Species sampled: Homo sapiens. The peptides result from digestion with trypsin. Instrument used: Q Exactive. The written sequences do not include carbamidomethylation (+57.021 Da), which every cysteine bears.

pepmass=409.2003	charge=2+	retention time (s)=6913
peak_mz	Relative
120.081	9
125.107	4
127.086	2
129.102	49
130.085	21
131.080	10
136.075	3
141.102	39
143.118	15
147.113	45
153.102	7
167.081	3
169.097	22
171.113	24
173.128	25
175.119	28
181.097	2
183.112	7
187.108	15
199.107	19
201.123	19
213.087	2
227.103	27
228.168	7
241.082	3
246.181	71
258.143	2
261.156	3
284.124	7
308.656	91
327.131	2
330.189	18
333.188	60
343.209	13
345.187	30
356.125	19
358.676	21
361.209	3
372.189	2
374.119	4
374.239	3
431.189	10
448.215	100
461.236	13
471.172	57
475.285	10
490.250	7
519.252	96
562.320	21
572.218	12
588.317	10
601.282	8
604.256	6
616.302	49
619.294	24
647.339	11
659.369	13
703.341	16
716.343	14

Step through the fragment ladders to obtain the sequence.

Precursor neutral mass is 816.386 Da (m/z 409.2003, charge state 2+).

Reading the y ions from the C-terminus, with water plus a proton (19.018) as the start:
y1 147.113: +128.095 = K
y2 246.181: +99.068 = V
y3 361.209: +115.028 = D
y4 490.250: +129.041 = E
y5 619.294: +129.044 = E
y6 716.343: +97.049 = P
Final y -> MH+: 101.05 = T

b ladder from the N-terminus, baseline proton = 1.007:
b2 199.107: +198.100 = a gap (could be P + T, in either order)
b ion 572.218: +373.111 = a gap, left open
Interval from the last b ion to the full peptide (MH+ less H2O): 227.16 = a gap (could be K + V, in either order)

Record: peptide TPEEDVK, matched; mass 816.387 Da, calculated.

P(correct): 99%
Annotation:
129.102 → y1-18
130.085 → y1-17
147.113 → y1
171.113 → a2
181.097 → b2-18
199.107 → b2
246.181 → y2
358.676 → y6^2
361.209 → y3
374.119 → internal-EED
471.172 → internal-PEED
490.250 → y4
572.218 → b5
601.282 → y5-18
619.294 → y5
716.343 → y6